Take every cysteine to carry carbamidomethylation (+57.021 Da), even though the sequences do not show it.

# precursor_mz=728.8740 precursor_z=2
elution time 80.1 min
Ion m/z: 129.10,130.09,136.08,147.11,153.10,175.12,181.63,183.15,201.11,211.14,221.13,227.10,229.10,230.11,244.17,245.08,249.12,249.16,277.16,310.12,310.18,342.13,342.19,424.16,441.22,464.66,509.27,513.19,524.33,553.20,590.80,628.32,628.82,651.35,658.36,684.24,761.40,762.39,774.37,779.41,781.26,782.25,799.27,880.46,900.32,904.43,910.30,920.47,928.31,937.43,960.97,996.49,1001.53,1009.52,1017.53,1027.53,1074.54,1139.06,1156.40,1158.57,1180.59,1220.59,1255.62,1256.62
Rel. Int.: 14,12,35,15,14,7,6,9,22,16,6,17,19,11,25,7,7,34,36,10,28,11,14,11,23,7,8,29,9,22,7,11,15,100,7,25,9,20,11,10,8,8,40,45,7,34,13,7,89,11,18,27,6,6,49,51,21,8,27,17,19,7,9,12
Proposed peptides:
#1 IYYPDFIVSDPK 90%
Modified residues: none
Theoretical neutral mass: 1455.7286 Da
Matched intensity: 21%
Bonds covered: 5 of 11
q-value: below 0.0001
Neutral mass: 1455.733 Da
Annotation: 147.11 is y1, 244.17 is y2, 920.47 is y8, 1017.53 is y9, 509.27 is y9++, 1180.59 is y10, 590.80 is y10++, 277.16 is b2, 129.10 is y1-H2O, 130.09 is y1-NH3, 249.16 is a2, 136.08 is immonium Y

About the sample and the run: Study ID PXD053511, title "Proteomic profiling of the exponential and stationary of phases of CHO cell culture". Biological source: Cricetulus griseus. Conditions of this sample: strain: CHO-K1GS (non-antibody producing); material: cell pellet; medium: CD FortiCHO with 4 mM L-glutamine; treatment: cycloheximide before harvest; dose: 100 µg/ml for 5 min; time: 96 h (exponential phase). The protein sample was treated with trypsin for digestion. Peptides were fragmented with HCD and the spectra were recorded on Orbitrap Eclipse.